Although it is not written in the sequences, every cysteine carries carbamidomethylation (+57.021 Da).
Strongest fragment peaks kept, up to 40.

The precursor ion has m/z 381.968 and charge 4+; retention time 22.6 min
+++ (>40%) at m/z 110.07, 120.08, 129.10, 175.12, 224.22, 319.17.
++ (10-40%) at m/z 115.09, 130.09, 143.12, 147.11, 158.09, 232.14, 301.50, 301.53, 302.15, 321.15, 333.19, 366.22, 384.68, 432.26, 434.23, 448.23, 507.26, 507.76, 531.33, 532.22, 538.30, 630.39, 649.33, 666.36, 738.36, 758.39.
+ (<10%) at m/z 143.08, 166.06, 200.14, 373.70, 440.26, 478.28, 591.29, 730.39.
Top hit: LLHEAGHHVVISGR [99%]
Chemical formula: C67H109N23O18
Matched intensity: 45%
Order not shown by the fragments: L1-H7
Assigned peaks: 110.07 imm H, 319.17 y3, 175.12 y1, 432.26 y4, 531.33 y5, 538.30 b10-H2O++, 758.39 b7, 232.14 y2, 448.23 b8++, 158.09 y1-NH3, 630.39 y6, 302.15 y3-NH3

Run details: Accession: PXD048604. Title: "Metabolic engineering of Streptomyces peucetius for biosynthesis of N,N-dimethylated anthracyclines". This sample is of Streptomyces peucetius subsp. caesius origin. enzyme=trypsin. Mass spectrometer Q Exactive HF, fragmentation HCD.